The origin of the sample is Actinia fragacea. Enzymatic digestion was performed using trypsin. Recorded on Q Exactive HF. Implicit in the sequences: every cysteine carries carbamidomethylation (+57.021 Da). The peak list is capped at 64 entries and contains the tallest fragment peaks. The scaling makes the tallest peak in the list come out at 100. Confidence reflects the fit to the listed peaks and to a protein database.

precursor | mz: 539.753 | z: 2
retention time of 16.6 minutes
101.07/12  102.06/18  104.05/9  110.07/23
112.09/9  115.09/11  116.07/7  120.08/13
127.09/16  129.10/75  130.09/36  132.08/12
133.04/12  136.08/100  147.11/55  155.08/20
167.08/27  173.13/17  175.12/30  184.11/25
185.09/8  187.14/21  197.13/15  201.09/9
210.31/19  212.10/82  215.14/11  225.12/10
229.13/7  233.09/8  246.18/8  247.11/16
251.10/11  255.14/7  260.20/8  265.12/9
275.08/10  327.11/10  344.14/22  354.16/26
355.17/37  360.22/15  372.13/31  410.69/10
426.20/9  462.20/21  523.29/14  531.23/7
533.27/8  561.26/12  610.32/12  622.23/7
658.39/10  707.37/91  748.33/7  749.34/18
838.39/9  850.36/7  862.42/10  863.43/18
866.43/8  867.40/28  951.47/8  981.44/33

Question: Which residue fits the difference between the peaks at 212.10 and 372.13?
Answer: Gap 160.03: cysteine (C) with carbamidomethylation, residue mass 160.03.

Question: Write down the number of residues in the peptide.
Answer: 9 residues long.

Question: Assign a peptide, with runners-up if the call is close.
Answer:
#1 PNCPSYNVK (prob. 0.99)

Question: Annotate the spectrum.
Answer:
136.08  imm(Y)
707.37  y6
212.10  b2
129.10  y1-H2O
147.11  y1
130.09  y1-NH3
981.44  y8
372.13  b3
867.40  y7
167.08  PS-H2O internal
184.11  a2
344.14  a3
462.20  PSYN internal
360.22  y3
523.29  y4
133.04  imm(C(cam))
610.32  y5
561.26  PSYNV internal
251.10  SY internal
275.08  NC internal
185.09  PS internal
246.18  y2
233.09  SY-H2O internal
531.23  precursor-NH3 2+

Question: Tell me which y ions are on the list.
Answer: y1, y2, y3, y4, y5, y6, y7 and y8.

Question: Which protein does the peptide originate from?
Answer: Hemicentin-1-like (LOC116296164, A0A6P8I5H0, Actinia tenebrosa), residues 144 to 152 (not unique: other genes encoding it, 1).

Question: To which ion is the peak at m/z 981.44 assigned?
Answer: The identity of the m/z 981.44 peak is y8: the last 8 residues (NCPSYNVK), charge 1+.